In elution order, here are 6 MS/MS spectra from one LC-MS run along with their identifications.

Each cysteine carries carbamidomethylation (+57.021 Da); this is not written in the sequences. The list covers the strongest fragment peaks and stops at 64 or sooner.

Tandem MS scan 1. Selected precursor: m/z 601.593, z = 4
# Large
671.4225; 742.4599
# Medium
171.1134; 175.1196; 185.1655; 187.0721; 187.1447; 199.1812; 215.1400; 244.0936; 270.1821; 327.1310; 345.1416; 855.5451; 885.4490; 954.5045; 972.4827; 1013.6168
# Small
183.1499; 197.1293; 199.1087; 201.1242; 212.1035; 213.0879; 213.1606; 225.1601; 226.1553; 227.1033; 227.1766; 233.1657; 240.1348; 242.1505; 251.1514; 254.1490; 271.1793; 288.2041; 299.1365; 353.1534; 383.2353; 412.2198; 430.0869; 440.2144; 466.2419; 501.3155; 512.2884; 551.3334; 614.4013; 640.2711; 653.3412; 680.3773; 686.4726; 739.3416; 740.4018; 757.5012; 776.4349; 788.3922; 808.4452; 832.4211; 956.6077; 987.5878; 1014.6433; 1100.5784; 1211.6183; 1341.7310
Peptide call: GLVLITLSQHLQKSPFEEHVK - high, 90%
Fragment matches:
ion	m/z
y7	885.4490
b3	270.1821
b2	171.1134
y8	972.4827
y16++	954.5045
y9	1100.5784
y10-NH3	1211.6183
y4	512.2884
y11	1341.7310
y6	788.3922

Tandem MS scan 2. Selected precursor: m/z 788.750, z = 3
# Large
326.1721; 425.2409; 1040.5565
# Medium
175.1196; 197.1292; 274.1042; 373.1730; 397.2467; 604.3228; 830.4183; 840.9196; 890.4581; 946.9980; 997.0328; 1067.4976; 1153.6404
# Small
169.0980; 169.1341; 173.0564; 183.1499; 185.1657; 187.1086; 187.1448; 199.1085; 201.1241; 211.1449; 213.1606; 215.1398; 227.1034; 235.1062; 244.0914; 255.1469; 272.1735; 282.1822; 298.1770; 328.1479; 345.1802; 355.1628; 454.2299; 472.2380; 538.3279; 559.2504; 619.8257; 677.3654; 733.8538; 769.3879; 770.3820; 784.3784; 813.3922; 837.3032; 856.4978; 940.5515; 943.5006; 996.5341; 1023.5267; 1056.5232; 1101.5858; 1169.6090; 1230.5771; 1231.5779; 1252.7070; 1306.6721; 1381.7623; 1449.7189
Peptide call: TGDVVIVLTGWRPGSGFTNTMR - high, 90%
Fragment matches:
ion	m/z
b3	274.1042
y10	1067.4976
y17++	946.9980
y18++ isotope	997.0328
y16++	890.4581
y1	175.1196
b4	373.1730
y15++	840.9196
y18++	996.5341
a4	345.1802
y14++	784.3784
b5	472.2380
y13++	733.8538
b5-H2O	454.2299
b4-H2O	355.1628

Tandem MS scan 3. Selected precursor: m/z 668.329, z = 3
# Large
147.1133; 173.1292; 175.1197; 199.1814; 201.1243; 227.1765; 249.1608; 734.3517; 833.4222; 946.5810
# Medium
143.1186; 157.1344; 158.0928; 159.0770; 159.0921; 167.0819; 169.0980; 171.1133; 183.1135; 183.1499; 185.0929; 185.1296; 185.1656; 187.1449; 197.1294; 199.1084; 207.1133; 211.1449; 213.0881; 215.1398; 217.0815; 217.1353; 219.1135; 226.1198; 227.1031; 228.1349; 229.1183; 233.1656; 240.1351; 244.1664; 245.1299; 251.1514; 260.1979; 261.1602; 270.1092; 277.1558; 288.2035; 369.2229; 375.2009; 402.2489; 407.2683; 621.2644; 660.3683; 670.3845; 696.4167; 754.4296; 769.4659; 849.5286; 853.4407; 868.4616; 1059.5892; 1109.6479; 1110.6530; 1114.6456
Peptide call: ASEEQMKTVMGDFAAFLK - high, 90%
Fragment matches:
ion	m/z
y1	147.1133
y8	868.4616
y3	407.2683
y6	696.4167
y2	260.1979
b3-H2O	270.1092
b2	159.0770

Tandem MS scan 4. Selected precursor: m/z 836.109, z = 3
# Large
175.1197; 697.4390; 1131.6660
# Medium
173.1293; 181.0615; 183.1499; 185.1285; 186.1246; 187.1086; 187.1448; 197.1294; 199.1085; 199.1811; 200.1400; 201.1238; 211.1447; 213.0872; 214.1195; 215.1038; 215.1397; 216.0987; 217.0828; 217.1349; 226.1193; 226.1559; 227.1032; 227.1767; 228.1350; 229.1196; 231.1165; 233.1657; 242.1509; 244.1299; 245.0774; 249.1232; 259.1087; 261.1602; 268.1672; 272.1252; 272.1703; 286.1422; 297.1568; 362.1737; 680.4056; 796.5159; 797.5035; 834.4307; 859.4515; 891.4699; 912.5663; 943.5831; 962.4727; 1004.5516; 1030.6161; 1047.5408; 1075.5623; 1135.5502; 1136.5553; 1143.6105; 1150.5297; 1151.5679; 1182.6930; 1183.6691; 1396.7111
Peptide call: WCSWSVSQAGLLTSFVPAQLLR - high, 90%
Fragment matches:
ion	m/z
y6	697.4390
y1	175.1197
y10	1131.6660
y9	1030.6161
y8	943.5831
y7	796.5159
PAQ internal	297.1568
AGL internal	242.1509
VPA internal	268.1672

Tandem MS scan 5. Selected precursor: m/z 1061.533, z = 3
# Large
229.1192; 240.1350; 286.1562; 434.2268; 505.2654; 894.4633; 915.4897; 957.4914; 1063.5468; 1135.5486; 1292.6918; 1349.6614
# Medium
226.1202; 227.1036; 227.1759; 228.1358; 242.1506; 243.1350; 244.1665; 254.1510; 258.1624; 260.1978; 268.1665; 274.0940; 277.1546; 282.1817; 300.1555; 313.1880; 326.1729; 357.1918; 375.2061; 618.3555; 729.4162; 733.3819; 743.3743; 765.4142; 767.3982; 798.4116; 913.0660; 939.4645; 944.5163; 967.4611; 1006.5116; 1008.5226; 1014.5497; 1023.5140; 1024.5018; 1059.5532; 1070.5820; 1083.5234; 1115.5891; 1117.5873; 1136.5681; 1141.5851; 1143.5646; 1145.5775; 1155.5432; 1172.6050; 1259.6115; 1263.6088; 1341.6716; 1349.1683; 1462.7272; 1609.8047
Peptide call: VWAEPCVIEAAREEYSGVIEEFLATGEK - high, 90%
Fragment matches:
ion	m/z
b2	286.1562
y24++ isotope	1349.6614
y5	505.2654
y8	894.4633
y4	434.2268
y12	1292.6918
b3	357.1918
y7	765.4142
y10	1136.5681
a2	258.1624
b10	1155.5432
y9	1023.5140
y6	618.3555
y24++	1349.1683

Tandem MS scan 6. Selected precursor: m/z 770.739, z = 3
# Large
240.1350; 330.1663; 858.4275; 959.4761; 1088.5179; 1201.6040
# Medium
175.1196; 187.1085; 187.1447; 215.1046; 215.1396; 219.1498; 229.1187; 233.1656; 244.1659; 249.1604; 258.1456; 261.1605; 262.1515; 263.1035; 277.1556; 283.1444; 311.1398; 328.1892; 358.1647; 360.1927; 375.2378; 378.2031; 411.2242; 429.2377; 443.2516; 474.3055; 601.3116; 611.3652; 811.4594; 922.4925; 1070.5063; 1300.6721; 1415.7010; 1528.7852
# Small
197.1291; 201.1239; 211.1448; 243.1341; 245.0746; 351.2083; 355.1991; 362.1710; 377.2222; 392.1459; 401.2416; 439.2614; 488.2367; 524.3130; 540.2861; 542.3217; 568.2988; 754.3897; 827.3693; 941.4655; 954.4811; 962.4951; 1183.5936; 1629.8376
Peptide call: GSLFYLTLDVLETSCHVLSR - very high, 99%
Fragment matches:
ion	m/z
y9	1088.5179
y10	1201.6040
y8	959.4761
b3-H2O	240.1350
y7	858.4275
TLD internal	330.1663
y12	1415.7010
LT internal	215.1396
FY-CO internal	283.1444
y11	1300.6721
LT-CO internal	187.1447
y5	611.3652
y3	375.2378
YL-CO internal	249.1604
FY internal	311.1398
b3	258.1456
YLT-H2O internal	360.1927
y4	474.3055
LF-CO internal	233.1656
YL internal	277.1556
y9-H2O	1070.5063
y2	262.1515
LDV internal	328.1892
y1	175.1196
y10++	601.3116
DV-CO internal	187.1085
LTLD internal	443.2516
TLDV internal	429.2377
DV internal	215.1046
LD internal	229.1187
y13	1528.7852
LF internal	261.1605
YLT internal	378.2031
LT-H2O internal	197.1291
LE internal	243.1341
SL internal	201.1239
y14	1629.8376
y10-H2O	1183.5936
y8-H2O	941.4655

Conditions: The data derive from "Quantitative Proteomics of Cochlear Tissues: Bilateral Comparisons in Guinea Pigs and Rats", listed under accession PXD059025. The study's record names Rattus norvegicus and Cavia porcellus. Recorded for this sample: run type: fraction series; material: cochlea (whole tissue); health: healthy; extract: SDS-PAGE in-gel trypsin digest; fraction: gel slice 4. Protein digestion was performed with trypsin. Instrument used: Q Exactive. Fragmentation used: HCD.